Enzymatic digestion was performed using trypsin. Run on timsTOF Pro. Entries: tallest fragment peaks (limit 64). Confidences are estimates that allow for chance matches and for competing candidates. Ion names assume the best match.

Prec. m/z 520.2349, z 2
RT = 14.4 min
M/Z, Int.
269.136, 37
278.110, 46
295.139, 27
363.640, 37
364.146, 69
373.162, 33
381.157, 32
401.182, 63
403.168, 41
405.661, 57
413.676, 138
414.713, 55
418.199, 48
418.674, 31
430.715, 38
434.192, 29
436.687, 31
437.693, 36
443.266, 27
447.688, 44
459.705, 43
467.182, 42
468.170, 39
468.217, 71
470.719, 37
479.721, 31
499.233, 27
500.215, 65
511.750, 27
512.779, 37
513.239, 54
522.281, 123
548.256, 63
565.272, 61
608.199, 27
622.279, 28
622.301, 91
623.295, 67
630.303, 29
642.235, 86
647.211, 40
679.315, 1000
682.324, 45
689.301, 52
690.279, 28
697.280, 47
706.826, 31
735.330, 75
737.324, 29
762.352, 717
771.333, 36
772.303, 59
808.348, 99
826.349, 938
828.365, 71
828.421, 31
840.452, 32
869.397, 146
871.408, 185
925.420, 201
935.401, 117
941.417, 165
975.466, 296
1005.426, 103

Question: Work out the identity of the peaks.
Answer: 565.272 is y(4), 679.315 is y(6) +GG, 826.349 is y(7) +M[+15.9949], 413.676 is y(7)++, 925.420 is y(8) +V, 401.182 is y(3)-NH3, 762.352 is y(7)-CH4SO

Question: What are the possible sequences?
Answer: NVM[+15.9949]GGFNER (99%)

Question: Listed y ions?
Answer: y4, y6, y7 and y8.